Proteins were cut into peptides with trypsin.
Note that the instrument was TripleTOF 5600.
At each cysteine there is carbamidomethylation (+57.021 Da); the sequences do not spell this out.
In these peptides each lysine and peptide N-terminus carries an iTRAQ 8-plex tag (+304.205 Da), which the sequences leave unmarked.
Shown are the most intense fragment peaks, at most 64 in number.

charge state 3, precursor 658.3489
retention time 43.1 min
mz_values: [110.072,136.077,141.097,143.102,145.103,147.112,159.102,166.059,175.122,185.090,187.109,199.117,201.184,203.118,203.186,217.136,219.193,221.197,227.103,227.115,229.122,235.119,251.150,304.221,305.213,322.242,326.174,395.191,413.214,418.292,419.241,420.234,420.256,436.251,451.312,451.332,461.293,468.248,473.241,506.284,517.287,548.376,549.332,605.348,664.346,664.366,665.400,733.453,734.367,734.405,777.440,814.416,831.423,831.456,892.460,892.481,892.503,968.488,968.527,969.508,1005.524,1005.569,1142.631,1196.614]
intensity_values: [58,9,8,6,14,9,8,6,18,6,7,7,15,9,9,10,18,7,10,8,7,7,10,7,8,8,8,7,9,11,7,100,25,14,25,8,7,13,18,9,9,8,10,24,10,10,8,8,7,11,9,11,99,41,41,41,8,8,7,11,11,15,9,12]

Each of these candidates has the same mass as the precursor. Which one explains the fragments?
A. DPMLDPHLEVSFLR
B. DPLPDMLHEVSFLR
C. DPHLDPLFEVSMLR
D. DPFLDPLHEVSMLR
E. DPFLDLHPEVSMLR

(E)
Count the b and y ions that match: 3 for A, 3 for B, 7 for C, 11 for D and 15 for E.

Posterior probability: 0.99
Marked peaks: 175.122 -> y1; 419.241 -> y3; 506.284 -> y4; 605.348 -> y5; 831.423 -> y7; 968.488 -> y8; 1196.614 -> y10; 420.234 -> b1; 517.287 -> b2; 664.366 -> b3; 777.440 -> b4; 892.481 -> b5; 1005.569 -> b6; 1142.631 -> b7; 734.405 -> b10 2+; 814.416 -> y7-NH3; 187.109 -> int VS; 227.103 -> int PE; 229.122 -> int LD; 235.119 -> int HP; 251.150 -> int LH; 326.174 -> int PEV; 473.241 -> int PFLD; 110.072 -> imm H; 305.213 -> whole tag